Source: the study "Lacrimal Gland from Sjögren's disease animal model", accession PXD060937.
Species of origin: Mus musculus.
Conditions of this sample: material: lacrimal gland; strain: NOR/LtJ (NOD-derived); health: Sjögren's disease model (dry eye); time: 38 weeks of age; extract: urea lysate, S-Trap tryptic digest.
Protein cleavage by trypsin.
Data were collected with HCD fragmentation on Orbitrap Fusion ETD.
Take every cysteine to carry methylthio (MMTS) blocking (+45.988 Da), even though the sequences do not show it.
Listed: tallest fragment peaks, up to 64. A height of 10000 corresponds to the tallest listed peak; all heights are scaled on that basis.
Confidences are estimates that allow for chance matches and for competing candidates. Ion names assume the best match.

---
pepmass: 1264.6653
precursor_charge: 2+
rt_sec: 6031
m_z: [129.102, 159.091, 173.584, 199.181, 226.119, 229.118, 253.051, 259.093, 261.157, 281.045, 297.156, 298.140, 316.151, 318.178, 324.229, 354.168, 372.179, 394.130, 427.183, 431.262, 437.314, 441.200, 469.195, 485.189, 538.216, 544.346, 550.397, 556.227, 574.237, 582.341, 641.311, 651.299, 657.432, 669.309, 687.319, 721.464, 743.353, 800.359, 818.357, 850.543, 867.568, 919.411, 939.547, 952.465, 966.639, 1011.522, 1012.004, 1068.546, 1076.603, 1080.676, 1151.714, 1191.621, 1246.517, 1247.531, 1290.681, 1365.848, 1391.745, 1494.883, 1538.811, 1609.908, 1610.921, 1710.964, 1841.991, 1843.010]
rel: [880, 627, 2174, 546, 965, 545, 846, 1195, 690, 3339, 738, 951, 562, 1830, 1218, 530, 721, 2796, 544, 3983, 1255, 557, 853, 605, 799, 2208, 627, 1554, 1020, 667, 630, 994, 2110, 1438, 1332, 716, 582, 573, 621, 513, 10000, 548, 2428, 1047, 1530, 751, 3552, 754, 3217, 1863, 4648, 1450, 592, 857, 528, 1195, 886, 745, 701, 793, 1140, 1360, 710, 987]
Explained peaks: 261.157 y2 +NK; 318.178 y3 +G; 431.262 y4 +L; 544.346 y5 +I; 657.432 y6 +L; 867.568 y8 +PI; 966.639 y9 +V; 1080.676 y10 +N; 1151.714 y11 +A; 1365.848 y13 +TI; 1494.883 y14 +E; 1609.908 y15 +D; 1710.964 y16 +T; 1841.991 y17 +M; 259.093 b2 +EE; 372.179 b3 +L; 574.237 b5 +DS; 687.319 b6 +L; 818.357 b7 +M; 919.411 b8 +T; 129.102 y1-H2O; 850.543 y8-NH3; 1191.621 y22-NH3^2; 354.168 b3-H2O; 469.195 b4-H2O; 556.227 b5-H2O; 669.309 b6-H2O; 800.359 b7-H2O; 1246.517 b11-H2O; 229.118 internal LD; 298.140 internal LDS-H2O; 316.151 internal LDS; 324.229 internal PIL; 437.314 internal PILI; 550.397 internal PILIL; 1247.531 b11-H2O isotope; 1610.921 y15 isotope; 1843.010 y17 isotope
Sequence: EELDSLMTDETIANVPILILGNK
Estimated probability: 99%
Other possibilities: -
Mods: none
Chemical formula: C110H186N26O39S
Monoisotopic mass: 2527.3091 Da
Precursor error: +2.7 ppm
Matched intensity: 63%
Bonds covered: 17 of 22
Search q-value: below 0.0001
From protein: Small COPII coat GTPase SAR1B (Sar1b, Q9CQC9)
Position in protein: 113-135
Taxon: Mus musculus
Precursor neutral mass: 2527.316 Da